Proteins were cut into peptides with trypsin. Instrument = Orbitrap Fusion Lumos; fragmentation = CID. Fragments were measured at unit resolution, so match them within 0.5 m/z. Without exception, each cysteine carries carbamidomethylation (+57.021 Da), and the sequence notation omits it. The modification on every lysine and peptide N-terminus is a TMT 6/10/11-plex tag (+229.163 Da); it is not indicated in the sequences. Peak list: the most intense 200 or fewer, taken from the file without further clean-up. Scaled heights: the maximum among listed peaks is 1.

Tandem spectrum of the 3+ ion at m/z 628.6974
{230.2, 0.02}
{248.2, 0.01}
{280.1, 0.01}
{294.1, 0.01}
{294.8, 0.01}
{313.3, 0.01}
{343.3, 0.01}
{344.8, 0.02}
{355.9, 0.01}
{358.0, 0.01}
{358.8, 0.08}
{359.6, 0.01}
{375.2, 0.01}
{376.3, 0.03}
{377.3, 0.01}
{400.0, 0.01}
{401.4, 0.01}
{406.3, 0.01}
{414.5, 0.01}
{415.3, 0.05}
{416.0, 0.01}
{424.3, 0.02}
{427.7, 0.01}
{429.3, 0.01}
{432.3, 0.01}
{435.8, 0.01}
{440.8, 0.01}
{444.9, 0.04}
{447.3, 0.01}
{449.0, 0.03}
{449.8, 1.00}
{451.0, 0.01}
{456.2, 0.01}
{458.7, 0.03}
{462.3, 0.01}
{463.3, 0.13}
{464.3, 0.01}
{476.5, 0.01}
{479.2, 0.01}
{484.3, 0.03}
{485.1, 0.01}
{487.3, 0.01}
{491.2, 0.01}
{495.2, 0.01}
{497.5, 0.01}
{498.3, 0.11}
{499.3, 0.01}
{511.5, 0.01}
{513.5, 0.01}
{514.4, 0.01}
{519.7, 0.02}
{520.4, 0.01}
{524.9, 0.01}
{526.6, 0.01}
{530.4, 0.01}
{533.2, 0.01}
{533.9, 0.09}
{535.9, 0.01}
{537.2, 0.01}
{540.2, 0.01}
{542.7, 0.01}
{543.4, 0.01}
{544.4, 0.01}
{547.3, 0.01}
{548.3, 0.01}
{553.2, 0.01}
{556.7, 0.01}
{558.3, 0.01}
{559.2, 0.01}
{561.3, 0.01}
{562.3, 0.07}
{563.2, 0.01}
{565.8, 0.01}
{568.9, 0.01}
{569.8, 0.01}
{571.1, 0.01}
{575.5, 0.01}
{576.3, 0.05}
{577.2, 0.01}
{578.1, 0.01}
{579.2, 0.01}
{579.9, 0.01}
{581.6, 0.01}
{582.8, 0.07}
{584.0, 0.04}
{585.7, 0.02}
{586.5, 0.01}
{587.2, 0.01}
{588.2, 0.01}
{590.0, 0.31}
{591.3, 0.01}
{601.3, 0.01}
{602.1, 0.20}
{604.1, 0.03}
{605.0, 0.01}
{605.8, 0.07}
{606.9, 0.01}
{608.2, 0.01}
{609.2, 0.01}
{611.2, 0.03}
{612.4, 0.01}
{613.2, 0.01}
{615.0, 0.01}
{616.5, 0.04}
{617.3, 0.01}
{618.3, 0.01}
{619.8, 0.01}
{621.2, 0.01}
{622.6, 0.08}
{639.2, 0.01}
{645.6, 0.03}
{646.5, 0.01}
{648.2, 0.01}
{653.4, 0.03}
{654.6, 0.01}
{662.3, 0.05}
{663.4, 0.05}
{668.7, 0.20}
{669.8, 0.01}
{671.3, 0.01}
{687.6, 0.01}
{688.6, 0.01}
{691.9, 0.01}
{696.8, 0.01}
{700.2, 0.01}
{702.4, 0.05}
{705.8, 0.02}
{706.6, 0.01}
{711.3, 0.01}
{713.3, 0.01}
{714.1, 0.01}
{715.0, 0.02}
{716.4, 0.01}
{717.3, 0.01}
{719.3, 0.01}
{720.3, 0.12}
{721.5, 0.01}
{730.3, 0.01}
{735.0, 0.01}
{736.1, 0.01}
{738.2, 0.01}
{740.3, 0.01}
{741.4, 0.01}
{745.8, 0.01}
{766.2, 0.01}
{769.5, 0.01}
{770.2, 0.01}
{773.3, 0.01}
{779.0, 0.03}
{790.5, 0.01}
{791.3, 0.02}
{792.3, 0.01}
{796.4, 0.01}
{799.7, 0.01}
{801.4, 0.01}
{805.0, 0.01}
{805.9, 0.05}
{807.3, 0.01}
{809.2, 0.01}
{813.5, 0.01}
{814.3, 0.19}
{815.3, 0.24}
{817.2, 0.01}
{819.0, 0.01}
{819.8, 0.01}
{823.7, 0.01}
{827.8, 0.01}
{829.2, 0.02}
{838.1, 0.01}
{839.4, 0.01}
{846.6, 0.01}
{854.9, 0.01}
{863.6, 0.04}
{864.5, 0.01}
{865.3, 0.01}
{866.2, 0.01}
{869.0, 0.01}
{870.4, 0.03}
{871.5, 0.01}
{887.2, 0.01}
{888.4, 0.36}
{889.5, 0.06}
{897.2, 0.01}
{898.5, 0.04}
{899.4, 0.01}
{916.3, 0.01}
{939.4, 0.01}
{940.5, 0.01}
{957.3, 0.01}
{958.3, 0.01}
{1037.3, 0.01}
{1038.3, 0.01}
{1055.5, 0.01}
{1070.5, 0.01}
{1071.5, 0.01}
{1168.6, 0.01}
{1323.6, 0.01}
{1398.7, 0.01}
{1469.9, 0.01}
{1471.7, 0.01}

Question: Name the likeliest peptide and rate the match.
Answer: KELS[+79.9663]PAGSISK (almost certain)

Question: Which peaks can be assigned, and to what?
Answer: y1 +K 376.3; y2 +S 463.3; y3 +I 576.3; y4 +S 663.4; y5 +G 720.3; y6 +A 791.3; y7 +P 888.4; y7++ 444.9; b2++ +KE 358.8; b3++ +L 415.3; b6++ +S[+79.9663]PA 582.8; b7++ +G 611.2; b4-H3PO4 898.5; b4-H3PO4++ 449.8; b5-H3PO4++ 498.3; b6-H3PO4++ 533.9; b7-H3PO4++ 562.3; b7-H2O++ 602.1; b8-H3PO4++ 605.8; b9-H3PO4++ 662.3; b10-H3PO4++ 705.8; p-H2O+++ 622.6; y1 M+1 377.3; y2 M+1 464.3; y3 M+1 577.2; y5 M+1 721.5; y6 M+1 792.3; y7 M+1 889.5; b4-H3PO4 M+1 899.4